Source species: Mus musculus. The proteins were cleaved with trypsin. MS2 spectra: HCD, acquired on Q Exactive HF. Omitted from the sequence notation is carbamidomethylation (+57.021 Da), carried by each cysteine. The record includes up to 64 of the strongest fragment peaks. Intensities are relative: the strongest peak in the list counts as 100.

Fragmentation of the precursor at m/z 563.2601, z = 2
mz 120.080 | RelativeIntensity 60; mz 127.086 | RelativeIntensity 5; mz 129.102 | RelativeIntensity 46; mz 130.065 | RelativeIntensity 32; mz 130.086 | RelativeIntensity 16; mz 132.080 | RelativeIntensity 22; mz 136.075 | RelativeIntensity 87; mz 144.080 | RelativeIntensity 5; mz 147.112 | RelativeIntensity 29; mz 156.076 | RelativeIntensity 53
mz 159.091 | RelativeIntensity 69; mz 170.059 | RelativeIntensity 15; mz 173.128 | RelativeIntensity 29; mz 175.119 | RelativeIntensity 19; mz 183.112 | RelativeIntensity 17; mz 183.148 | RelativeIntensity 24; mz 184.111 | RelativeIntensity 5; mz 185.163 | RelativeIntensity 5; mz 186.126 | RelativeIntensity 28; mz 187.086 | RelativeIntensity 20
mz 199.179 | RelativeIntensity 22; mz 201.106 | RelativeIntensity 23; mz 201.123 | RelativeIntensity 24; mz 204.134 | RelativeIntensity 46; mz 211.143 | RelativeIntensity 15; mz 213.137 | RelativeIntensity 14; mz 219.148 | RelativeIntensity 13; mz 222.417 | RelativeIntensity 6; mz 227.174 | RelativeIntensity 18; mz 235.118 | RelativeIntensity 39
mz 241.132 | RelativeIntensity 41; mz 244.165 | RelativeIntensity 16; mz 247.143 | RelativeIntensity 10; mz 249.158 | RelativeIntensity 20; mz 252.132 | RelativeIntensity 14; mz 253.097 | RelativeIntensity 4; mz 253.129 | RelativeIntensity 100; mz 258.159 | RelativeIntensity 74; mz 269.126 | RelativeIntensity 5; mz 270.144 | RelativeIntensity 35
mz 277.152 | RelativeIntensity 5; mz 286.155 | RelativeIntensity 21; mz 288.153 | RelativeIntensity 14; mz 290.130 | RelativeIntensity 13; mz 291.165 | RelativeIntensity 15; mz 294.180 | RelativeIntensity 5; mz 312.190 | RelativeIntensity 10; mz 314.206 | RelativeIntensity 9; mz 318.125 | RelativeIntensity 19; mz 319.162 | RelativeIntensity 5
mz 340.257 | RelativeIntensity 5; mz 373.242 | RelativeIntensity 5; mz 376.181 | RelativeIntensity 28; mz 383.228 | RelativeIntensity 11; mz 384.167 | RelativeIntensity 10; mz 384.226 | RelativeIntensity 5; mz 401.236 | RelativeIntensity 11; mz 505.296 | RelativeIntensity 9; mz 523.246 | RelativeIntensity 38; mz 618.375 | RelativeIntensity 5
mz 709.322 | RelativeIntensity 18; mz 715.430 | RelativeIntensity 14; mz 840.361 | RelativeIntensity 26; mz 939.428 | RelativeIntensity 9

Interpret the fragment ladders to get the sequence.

The 2+ precursor ion, m/z 563.2601, has neutral mass 1124.506 Da.

y series, C-terminal end first, starting from the mass of water plus a proton (19.018):
y1 147.112: +128.094 = K
y2 204.134: +57.022 = G
y3 319.162: +115.028 = D
y4 376.181: +57.019 = G
y5 523.246: +147.065 = F
y6 709.322: +186.076 = W
y7 840.361: +131.039 = M
y8 939.428: +99.067 = V
Whole peptide (MH+) minus the last y ion: 186.08 = W

Matched to WVMWFGDGK, 1124.511 Da calc.

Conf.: 99%
Marked peaks: 253.13 [y5-H2O++] | 258.16 [a2] | 159.09 [imm(W)] | 120.08 [imm(F)] | 129.10 [y1-H2O] | 204.13 [y2] | 523.25 [y5] | 147.11 [y1] | 376.18 [y4] | 840.36 [y7] | 286.16 [b2] | 709.32 [y6] | 130.09 [y1-NH3] | 939.43 [y8] | 319.16 [y3]